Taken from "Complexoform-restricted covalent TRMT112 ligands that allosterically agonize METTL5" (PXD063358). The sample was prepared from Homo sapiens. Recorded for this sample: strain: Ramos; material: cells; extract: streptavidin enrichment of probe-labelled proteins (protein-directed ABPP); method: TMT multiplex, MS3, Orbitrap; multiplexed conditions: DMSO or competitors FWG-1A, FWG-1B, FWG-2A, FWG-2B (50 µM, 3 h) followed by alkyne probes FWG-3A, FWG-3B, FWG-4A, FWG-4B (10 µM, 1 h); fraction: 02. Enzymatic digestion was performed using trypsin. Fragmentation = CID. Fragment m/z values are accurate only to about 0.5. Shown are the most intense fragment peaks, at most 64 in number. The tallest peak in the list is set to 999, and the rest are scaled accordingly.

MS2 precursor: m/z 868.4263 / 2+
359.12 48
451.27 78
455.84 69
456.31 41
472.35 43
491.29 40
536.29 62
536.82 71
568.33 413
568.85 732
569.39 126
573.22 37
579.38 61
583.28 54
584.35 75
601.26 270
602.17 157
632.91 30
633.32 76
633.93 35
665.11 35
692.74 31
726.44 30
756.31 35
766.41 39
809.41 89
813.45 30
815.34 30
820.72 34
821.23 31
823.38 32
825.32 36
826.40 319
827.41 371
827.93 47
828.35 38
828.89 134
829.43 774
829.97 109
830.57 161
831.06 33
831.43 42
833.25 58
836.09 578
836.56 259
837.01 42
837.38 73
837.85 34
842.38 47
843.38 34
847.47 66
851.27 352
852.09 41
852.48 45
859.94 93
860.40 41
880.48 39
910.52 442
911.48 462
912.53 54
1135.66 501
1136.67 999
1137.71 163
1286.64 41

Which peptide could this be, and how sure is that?
DQDLEPGAPSM[+15.9949]GAK[+304.2071] 0.99

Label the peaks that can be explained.
* 359.12 = b3
* 451.27 = y1
* 472.35 = b4
* 491.29 = y7 2+
* 568.33 = y9 2+
* 573.22 = a5
* 579.38 = y3
* 583.28 = b5-H2O
* 584.35 = b5-NH3
* 601.26 = b5
* 632.91 = y10 2+
* 726.44 = y4
* 809.41 = b8-NH3
* 813.45 = y5
* 826.40 = b8
* 910.52 = y6
* 1135.66 = y9